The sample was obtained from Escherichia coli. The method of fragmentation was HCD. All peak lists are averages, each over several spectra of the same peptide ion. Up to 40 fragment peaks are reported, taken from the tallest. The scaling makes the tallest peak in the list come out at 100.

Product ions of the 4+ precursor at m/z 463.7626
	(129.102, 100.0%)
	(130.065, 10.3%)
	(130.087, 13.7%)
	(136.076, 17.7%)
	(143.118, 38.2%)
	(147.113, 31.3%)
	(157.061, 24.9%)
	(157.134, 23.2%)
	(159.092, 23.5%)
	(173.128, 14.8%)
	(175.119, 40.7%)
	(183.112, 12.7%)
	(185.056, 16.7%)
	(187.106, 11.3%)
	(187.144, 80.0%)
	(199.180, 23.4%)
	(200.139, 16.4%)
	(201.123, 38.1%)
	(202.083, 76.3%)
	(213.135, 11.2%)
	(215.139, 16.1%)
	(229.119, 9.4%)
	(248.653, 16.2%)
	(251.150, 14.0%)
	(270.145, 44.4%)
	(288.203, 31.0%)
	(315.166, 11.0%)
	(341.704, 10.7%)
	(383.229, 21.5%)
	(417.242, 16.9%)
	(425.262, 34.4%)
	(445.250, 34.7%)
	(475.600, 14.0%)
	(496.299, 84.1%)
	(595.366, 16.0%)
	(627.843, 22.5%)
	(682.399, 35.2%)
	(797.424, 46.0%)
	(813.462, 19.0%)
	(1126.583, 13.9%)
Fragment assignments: y1 (175.119), y2 (288.203), y3 (425.262), y3++ (213.135), y4 (496.299), y4++ (248.653), y5 (595.366), y6 (682.399), y6++ (341.704), y7 (797.424), y10 (1126.583), y11++ (627.843), y13+++ (475.600), b2 (202.083), b3 (315.166), b2-NH3 (185.056), int(SV) (187.106), int(TI-CO) (187.144), int(ID-CO) (201.123), int(TI) (215.139), int(ID) (229.119), int(HL) (251.150)
Best candidate: SNIIGIKDTIDSVAHLR (very strong)
Bonds covered: 12 of 16; From protein: Putative 2-dehydro-3-deoxy-D-gluconate aldolase YagE (yagE, P75682); Order taken from the database: S1-N2, G5-I6, D8-I10